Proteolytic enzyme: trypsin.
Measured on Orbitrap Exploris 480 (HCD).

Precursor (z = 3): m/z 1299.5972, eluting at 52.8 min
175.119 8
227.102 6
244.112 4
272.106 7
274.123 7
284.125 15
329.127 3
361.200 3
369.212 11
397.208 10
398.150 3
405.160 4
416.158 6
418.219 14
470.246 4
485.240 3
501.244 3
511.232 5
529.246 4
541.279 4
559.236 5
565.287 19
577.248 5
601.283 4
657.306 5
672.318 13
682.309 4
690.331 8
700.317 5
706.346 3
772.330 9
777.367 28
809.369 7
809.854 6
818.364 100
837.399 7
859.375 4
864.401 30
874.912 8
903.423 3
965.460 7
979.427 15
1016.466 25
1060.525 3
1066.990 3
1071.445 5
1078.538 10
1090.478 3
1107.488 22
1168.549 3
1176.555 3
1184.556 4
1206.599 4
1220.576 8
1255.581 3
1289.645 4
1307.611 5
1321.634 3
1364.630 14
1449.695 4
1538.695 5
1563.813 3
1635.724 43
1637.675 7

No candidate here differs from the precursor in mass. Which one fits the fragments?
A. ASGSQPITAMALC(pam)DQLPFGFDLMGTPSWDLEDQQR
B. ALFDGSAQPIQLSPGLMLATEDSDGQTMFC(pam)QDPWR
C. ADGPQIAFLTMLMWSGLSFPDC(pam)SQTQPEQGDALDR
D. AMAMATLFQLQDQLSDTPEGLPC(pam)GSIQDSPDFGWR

AMAMATLFQLQDQLSDTPEGLPC(pam)GSIQDSPDFGWR, listed as D.

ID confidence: probable
What each peak is:
y1 +R 175.12
y2 +W 361.20
y3 +G 418.22
y4 +F 565.29
y6 +PD 777.37
y7 +S 864.40
y8 +D 979.43
y9 +Q 1107.49
y10 +I 1220.58
y11 +S 1307.61
y12 +G 1364.63
y13 +C(pam) 1538.70
y14 +P 1635.72
y14^2+ 818.36
y15^2+ +L 874.91
y16^2+ +G 903.42
y18^2+ +PE 1016.47
y19^2+ +T 1066.99
b3 +AMA 274.12
b4 +M 405.16
b6 +AT 577.25
b7 +L 690.33
b8 +F 837.40
b9 +Q 965.46
b10 +L 1078.54
b11 +Q 1206.60
b12 +D 1321.63
b13 +Q 1449.70
y9-NH3 1090.48
y14-H2O^2+ 809.37
y14-NH3^2+ 809.85
b6-H2O 559.24
b7-H2O 672.32
b10-H2O 1060.53
PE internal 227.10
PC(pam)-CO internal 244.11
PC(pam) internal 272.11
PEG internal 284.13
PC(pam)G internal 329.13
PEGL internal 397.21
PC(pam)GS internal 416.16
PC(pam)GSI internal 529.25
PC(pam)GSIQ internal 657.31